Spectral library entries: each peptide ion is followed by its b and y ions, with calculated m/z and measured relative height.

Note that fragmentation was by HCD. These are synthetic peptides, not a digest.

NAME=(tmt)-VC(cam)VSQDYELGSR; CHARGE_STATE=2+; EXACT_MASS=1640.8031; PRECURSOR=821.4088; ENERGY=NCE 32
  Ion m/z    I(rel)     label
=============================
  724.362       999        y6
  918.455       909        b6
 1313.579       539       y11
  329.239       490        b1
  432.257       400        y4
 1210.561       380        b8
  489.269       320        b2
 1054.480       300        y9
  175.119       210        y1
  588.338       210        b3
 1153.548       150       y10
  803.428       140        b5
  675.370       120        b4
 1081.519       120        b7
 1323.645       110        b9
 1467.699        90       b11
  319.172        80        y3
  839.389        80        y7
  967.448        60        y8
 1380.667        50       b10
  262.151        30        y2

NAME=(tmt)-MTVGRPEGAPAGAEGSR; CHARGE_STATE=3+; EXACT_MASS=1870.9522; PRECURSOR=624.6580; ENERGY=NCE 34
  Ion m/z    I(rel)     label
=============================
  387.728       999      b5++
  777.401       999     b14++
  319.172       666        y3
  744.363       666        y8
  500.776       500      b7++
  712.880       500     b13++
  756.382       500     y16++
 1098.517       500       y12
  175.119       333        y1
  372.685       333      y8++
  564.805       333      b9++
  677.361       333     b12++
  805.912       333     b15++
  872.422       333       y10
  361.211       166        b1
  647.311       166        y7
  648.850       166     b11++
  849.428       166     b16++

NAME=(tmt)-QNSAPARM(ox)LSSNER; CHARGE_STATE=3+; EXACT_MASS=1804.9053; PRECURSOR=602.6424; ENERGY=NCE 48
  Ion m/z    I(rel)     label
=============================
  175.119       999        y1
  630.341       539        b4
  559.304       509        b3
  472.272       430        b2
  358.229       410        b1
  592.269       240        y5
  505.237       220        y4
  705.353       160        y6
  477.770       130      b7++
  304.162        90        y2
  418.204        90        y3
  798.431        70        b6
  727.394        20        b5
 1079.526        10        y9

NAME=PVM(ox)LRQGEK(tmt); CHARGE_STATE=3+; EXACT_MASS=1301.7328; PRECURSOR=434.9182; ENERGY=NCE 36
  Ion m/z    I(rel)     label
=============================
  553.813       999      y7++
  603.347       856      y8++
  480.295       785      y6++
  562.340       464        y3
  197.128       428        b2
  376.276       428        y1
  690.398       392        y4
  423.753       214      y5++
  344.164       143        b3
  505.318       143        y2
  253.163        71      y2++

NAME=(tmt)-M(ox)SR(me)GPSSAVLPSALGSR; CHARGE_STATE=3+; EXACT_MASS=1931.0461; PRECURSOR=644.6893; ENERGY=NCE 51
  Ion m/z    I(rel)     label
=============================
  175.119       999        y1
  687.378       989        y7
  590.326       480        y6
  503.294       270        y5
  319.172       220        y3
  800.462       210        y8
  432.257       200        y4
  970.568       170       y10
  899.531       150        y9
  517.269       140      b8++
  734.915       130     y15++
  262.151       110        y2
 1298.706        90       y14
  778.431        80     y16++
 1057.600        80       y11
 1144.632        70       y12
  377.206        50        b1
  481.750        50      b7++
 1241.685        50       y13
  344.193        30      y7++

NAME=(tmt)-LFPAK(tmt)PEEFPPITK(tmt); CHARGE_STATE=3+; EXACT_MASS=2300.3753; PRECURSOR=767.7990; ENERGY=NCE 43
  Ion m/z    I(rel)     label
=============================
  343.254       999        b1
  784.513       719        y5
  477.323       649        y2
  490.323       599        b2
  376.276       460        y1
  687.460       460        y4
  508.339       260      b5++
  685.908       260      b8++
  621.387       190      b7++
  590.407       150        y3
  658.413       140        b4
  392.760       110      y5++
  759.442       100      b9++
  931.581        80        y6
 1015.670        60        b5
 1286.719        60        y9
  587.375        50        b3
  344.234        40      y4++
  807.968        40     b10++
  822.492        30     y10++
  906.537        30     y12++
 1370.808        20        b8

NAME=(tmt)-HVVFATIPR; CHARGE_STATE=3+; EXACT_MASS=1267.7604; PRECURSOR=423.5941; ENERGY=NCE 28
  Ion m/z    I(rel)     label
=============================
  466.298       999        b2
  367.229       849        b1
  704.409       769        y6
  557.341       579        y5
  486.303       529        y4
  565.366       500        b3
  272.172       210        y2
  283.187       200      b3++
  233.652       180      b2++
  356.721       110      b4++
  385.256       110        y3
  712.434        60        b4
  803.477        60        y7
  175.119        50        y1
  184.118        50      b1++
  392.239        20      b5++
  783.471        20        b5
  352.708        10      y6++

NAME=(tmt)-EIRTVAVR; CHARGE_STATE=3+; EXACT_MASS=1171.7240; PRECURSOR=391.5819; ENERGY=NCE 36
  Ion m/z    I(rel)     label
=============================
  175.119       999        y1
  407.767       659      y7++
  359.213       649        b1
  345.224       579        y3
  545.341       430        y5
  444.293       410        y4
  450.279       380      b6++
  472.297       300        b2
  414.761       200      b5++
  314.703       170      b3++
  351.224       160      y6++
  365.226       140      b4++
  274.187       120        y2
  499.813       110      b7++
  222.650        30      y4++
  899.551        30        b6
  828.514        20        b5

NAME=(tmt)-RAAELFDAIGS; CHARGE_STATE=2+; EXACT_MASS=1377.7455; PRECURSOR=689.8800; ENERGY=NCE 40
  Ion m/z    I(rel)     label
=============================
  516.787       999      b7++
 1032.568       250        b7
  552.306       140      b8++
  657.388        70        b4
 1103.605        60        b8
  385.740        50      b5++
  459.274        50      b6++
  163.071        30        y2
  770.472        30        b5
  106.050        20        y1
  528.346        10        b3
  917.541        10        b6

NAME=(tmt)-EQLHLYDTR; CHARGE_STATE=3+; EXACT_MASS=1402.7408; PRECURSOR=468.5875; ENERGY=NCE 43
  Ion m/z    I(rel)     label
=============================
  276.167       999        y2
  487.271       839        b2
  600.355       410        b3
  359.213       330        b1
  175.119       190        y1
  554.257       100        y4
  667.341       100        y5
  369.211        80      b4++
  391.194        40        y3
  804.400        30        y6
  737.414        20        b4